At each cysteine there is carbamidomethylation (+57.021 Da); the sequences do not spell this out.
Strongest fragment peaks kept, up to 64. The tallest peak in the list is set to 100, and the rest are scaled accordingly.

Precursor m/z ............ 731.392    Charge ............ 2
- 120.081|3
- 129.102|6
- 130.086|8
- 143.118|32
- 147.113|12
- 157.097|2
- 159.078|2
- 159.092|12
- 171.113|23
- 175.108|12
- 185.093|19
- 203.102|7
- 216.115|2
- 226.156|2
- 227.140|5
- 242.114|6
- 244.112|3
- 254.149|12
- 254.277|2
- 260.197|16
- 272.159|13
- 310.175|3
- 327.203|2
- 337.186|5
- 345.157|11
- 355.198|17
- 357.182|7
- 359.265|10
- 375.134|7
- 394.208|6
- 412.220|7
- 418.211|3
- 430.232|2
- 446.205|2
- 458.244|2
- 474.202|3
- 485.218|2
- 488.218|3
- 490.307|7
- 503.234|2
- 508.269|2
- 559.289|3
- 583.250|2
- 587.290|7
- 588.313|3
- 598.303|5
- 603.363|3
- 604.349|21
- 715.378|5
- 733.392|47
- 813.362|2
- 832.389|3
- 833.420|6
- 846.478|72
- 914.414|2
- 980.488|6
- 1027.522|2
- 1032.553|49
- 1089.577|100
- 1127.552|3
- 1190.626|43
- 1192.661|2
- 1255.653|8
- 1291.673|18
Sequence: GLTTGWLENMVLK
Estimated confidence: 99%
Modified residues: none | Calculated monoisotopic mass: 1460.7697 Da | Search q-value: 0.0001 | Source protein: Methionine synthase reductase (LOC113505823, A0A7E5WWD1) | Protein positions: 264-276 | Order not fixed by the main ion series: G1-L2
Assigned peaks:
y1-H2O: 129.102
y1-NH3: 130.086
a2: 143.118
y1: 147.113
int(TG): 159.078
imm W: 159.092
b2: 171.113
int(TT-CO): 175.108
int(TT-H2O): 185.093
int(TT): 203.102
b3-H2O: 254.149
y2: 260.197
b3: 272.159
int(TGW): 345.157
b4-H2O: 355.198
y3: 359.265
int(ENM): 375.134
b5-H2O: 412.220
b5: 430.232
int(TTGW): 446.205
int(TGWL): 458.244
int(ENMV): 474.202
int(LENM): 488.218
y4: 490.307
y8-NH3²⁺: 508.269
b6-H2O: 598.303
y5: 604.349
y6-H2O: 715.378
y6: 733.392
y7: 846.478
y8: 1032.553
y9: 1089.577
y10: 1190.626
y11: 1291.673

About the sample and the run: The study's record names Spodoptera frugiperda and Trichoplusia ni. Conditions of this sample: strain: High Five; material: cells; extract: tryptic peptides, high pH reversed-phase prefractionated; method: MaxQuant Andromeda peak list, HCD FTMS. The protein sample was treated with trypsin for digestion. Fragment m/z values are singly charged equivalents where a charge could be assigned, and as recorded otherwise.